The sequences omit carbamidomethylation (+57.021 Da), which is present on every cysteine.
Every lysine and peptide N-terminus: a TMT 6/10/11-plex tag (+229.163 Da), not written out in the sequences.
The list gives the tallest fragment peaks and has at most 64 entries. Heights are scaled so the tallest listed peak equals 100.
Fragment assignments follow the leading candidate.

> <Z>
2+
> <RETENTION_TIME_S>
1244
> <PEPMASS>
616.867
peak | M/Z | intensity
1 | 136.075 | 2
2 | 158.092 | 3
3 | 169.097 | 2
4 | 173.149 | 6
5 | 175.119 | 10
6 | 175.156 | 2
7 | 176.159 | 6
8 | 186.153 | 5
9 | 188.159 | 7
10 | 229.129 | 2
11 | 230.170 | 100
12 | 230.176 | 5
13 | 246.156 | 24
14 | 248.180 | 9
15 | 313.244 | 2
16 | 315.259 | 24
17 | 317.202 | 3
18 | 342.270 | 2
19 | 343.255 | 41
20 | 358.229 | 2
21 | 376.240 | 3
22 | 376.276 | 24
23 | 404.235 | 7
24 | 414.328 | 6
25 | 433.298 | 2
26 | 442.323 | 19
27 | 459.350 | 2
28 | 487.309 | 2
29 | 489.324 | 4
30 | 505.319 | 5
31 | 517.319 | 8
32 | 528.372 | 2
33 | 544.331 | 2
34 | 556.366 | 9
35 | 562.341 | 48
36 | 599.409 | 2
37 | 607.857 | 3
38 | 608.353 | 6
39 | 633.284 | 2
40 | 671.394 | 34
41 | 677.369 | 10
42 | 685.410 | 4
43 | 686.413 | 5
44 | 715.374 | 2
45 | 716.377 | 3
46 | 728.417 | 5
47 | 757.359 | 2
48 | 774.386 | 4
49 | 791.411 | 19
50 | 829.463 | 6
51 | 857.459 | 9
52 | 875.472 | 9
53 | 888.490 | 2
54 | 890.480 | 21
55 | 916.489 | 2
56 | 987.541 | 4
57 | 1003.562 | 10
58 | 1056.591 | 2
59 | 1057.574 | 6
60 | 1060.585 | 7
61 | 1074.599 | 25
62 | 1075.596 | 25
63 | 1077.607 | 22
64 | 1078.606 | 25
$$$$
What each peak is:
ion	m/z
y1	376.276
y2	505.319
y3	562.341
y4	677.369
y5	791.411
y6	890.480
b1	343.255
b2	442.323
b3	556.366
b4	671.394
b5	728.417
b6	857.459
y2-H2O	487.309
y3-H2O	544.331
y5-NH3	774.386
a1	315.259
a2	414.328
a3	528.372
a6	829.463
precursor-H2O²⁺	607.857
precursor-NH3²⁺	608.353
intact tag	230.170
Proposed peptide: IVNDGEK (confidence 0.75) or something unlisted (confidence 0.25)

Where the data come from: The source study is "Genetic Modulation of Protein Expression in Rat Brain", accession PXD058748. Sample organism: Rattus norvegicus. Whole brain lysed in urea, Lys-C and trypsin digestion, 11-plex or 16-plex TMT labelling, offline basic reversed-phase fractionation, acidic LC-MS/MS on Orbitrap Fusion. Proteolytic enzyme: trypsin. Run on Orbitrap Fusion, fragmented with HCD.